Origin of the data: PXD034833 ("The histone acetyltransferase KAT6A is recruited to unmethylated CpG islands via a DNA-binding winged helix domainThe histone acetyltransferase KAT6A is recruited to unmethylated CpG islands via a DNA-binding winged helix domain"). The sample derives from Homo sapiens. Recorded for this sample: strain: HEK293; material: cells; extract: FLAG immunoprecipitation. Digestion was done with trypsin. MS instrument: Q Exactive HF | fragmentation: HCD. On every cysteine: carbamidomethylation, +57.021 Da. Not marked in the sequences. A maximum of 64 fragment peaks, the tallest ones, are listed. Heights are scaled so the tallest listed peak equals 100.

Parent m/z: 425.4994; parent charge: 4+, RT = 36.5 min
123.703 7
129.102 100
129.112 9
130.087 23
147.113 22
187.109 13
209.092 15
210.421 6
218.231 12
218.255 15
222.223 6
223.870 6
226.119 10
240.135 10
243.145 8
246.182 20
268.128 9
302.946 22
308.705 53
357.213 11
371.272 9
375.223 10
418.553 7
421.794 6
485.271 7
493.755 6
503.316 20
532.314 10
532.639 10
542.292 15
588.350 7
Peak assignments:
129.102 y_1-18
130.087 y_1-17
147.113 y_1
226.119 b_2-17
243.145 b_2
246.182 y_2
308.705 y_5^2+
357.213 y_3-18
375.223 y_3
485.271 b_4
503.316 y_4
542.292 b_9^2+
Likeliest peptide: NKELQKVQDIKEVK 99%
Modified residues: none
Molecular formula: C74H131N21O24
Monoisotopic mass: 1697.9676 Da
Mass error: +0.5 ppm
Matched intensity: 62%
Backbone bonds with an ion: 7 of 13
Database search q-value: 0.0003
From protein: Probable ribosome biogenesis protein RLP24 (RSL24D1, Q9UHA3)
Species: Homo sapiens
Measured neutral mass: 1697.968 Da
Residues whose order the peaks leave open: N1-K2, E3-L4, Q5-D9